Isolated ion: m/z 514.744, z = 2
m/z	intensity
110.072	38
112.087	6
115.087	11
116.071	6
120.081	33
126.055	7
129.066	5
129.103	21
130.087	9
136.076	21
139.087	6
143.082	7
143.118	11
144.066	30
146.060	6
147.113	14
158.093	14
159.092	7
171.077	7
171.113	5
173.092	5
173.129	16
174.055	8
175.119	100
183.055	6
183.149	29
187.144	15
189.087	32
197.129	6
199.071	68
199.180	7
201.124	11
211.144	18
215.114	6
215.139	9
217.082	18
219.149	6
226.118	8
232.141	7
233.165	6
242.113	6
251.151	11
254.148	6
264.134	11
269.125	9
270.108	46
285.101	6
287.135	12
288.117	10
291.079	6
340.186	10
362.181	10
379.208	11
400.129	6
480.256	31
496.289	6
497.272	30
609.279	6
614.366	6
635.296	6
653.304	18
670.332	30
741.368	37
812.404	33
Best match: DTAAW(+3.99)TFGR
Confidence: very likely
Could also be: none in contention
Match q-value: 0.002
Fragment ions:
110.072	38	n/a
112.087	6	imm R-NH3
115.087	11	internal AA-CO
116.071	6	n/a
120.081	33	imm F
126.055	7	n/a
129.066	5	n/a
129.103	21	n/a
130.087	9	n/a
136.076	21	n/a
139.087	6	n/a
143.082	7	internal AA
143.118	11	n/a
144.066	30	n/a
146.060	6	n/a
147.113	14	n/a
158.093	14	y1-NH3
159.092	7	imm W
171.077	7	n/a
171.113	5	n/a
173.092	5	internal TA
173.129	16	n/a
174.055	8	n/a
175.119	100	y1
183.055	6	n/a
183.149	29	n/a
187.144	15	n/a
189.087	32	a2
197.129	6	n/a
199.071	68	b2-H2O
199.180	7	n/a
201.124	11	n/a
211.144	18	n/a
215.114	6	y2-NH3
215.139	9	n/a
217.082	18	b2
219.149	6	n/a
226.118	8	n/a
232.141	7	y2
233.165	6	n/a
242.113	6	n/a
251.151	11	n/a
254.148	6	n/a
264.134	11	n/a
269.125	9	n/a
270.108	46	b3-H2O
285.101	6	n/a
287.135	12	n/a
288.117	10	b3
291.079	6	n/a
340.186	10	n/a
362.181	10	y3-NH3
379.208	11	y3
400.129	6	n/a
480.256	31	y4
496.289	6	n/a
497.272	30	n/a
609.279	6	n/a
614.366	6	n/a
635.296	6	n/a
653.304	18	y5-NH3
670.332	30	y5
741.368	37	y6
812.404	33	y7

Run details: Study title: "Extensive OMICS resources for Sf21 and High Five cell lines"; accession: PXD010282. Organisms in this study: Spodoptera frugiperda and Trichoplusia ni. Experimental condition: strain: Sf21; material: cells; extract: tryptic peptides, high pH reversed-phase prefractionated; method: MaxQuant Andromeda peak list, HCD FTMS. Digestion of the proteins employed trypsin. Where isotope peaks gave a fragment's charge, it was converted to its singly charged m/z.